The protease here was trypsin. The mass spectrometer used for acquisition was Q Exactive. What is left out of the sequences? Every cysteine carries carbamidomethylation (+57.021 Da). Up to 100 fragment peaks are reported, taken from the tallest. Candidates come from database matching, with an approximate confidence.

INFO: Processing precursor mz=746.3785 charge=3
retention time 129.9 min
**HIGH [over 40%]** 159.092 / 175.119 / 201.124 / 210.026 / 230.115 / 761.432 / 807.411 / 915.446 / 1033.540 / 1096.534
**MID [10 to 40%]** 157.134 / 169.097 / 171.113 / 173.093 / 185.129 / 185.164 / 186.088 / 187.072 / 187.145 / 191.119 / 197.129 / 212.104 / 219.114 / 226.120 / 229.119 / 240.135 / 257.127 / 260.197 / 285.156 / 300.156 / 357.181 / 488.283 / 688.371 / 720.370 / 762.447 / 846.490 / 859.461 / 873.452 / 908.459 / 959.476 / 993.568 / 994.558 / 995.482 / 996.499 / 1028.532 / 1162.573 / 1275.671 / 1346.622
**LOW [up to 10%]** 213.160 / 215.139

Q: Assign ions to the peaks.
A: 175.119 = y1 | 488.283 = y4 | 720.370 = y6 | 807.411 = y7 | 908.459 = y8 | 995.482 = y9 | 1096.534 = y10 | 230.115 = b2 | 915.446 = b9 | 1028.532 = b10 | 212.104 = b2-H2O | 300.156 = internal-DLA

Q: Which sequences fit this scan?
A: TQIGTDLADIITSTSTMLEAR, fairly confident, 90%